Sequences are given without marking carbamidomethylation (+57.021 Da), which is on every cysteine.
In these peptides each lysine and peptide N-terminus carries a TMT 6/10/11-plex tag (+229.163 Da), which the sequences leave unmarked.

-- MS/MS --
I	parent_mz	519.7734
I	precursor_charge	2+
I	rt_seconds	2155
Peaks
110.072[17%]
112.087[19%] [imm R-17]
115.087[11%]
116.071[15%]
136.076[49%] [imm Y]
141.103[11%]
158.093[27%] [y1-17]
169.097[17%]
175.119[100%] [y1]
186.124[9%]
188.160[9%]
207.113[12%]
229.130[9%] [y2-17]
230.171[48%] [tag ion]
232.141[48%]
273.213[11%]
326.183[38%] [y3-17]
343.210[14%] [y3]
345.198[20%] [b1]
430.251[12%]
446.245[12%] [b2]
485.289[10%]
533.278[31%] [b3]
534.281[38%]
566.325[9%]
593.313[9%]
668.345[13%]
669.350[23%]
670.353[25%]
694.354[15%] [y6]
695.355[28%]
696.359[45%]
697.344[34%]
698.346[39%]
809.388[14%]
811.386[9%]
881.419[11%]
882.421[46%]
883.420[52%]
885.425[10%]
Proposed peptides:
- DTSYPAR, probability 0.95
Mass error: -2.1 ppm
Explained intensity: 39%
Bond coverage: 5 of 6
Measured neutral mass: 1037.532 Da
Specificity: one end was not made by the enzyme

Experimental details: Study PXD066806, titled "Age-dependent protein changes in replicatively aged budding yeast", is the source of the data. Sample: Saccharomyces cerevisiae. Sample details: strain: BY4743 (diploid); material: isolated nuclei. Digestion was done with trypsin. The instrument in this experiment was Q Exactive.